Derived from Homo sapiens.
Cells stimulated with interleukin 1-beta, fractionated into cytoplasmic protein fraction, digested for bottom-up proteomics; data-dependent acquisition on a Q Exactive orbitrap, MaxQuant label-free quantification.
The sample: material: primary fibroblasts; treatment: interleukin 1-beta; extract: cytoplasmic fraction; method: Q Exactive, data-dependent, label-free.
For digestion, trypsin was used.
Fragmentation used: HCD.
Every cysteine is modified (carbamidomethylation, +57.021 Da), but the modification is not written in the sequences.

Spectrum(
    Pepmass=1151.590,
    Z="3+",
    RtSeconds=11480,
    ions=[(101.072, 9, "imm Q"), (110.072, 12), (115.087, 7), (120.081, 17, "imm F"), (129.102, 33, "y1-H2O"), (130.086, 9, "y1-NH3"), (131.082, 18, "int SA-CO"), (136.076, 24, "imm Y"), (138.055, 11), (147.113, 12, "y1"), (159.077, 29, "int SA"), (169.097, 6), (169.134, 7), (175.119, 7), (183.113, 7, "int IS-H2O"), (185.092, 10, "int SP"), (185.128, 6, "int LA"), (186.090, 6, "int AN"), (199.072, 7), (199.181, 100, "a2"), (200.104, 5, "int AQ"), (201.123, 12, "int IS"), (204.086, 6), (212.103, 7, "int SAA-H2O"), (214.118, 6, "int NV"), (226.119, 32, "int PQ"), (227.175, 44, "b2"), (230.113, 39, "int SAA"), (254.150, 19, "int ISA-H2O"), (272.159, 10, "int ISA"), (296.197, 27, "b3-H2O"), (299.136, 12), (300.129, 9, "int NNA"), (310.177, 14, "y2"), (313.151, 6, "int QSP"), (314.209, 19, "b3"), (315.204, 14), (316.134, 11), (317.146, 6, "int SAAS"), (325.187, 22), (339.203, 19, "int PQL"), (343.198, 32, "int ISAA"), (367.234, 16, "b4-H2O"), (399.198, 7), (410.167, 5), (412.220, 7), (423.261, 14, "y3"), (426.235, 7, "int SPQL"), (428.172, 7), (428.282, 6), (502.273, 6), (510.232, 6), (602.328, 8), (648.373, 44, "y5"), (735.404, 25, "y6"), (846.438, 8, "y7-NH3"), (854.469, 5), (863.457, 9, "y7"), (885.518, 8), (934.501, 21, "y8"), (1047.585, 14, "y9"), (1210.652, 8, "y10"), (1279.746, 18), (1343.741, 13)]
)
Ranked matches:
1. IISAASEGGANVFTVSYFKNNAYLAQSPQLYK with an M+1 precursor | 75%
2. other | 25%
Precursor neutral mass: 3451.748 Da (M+1 peak)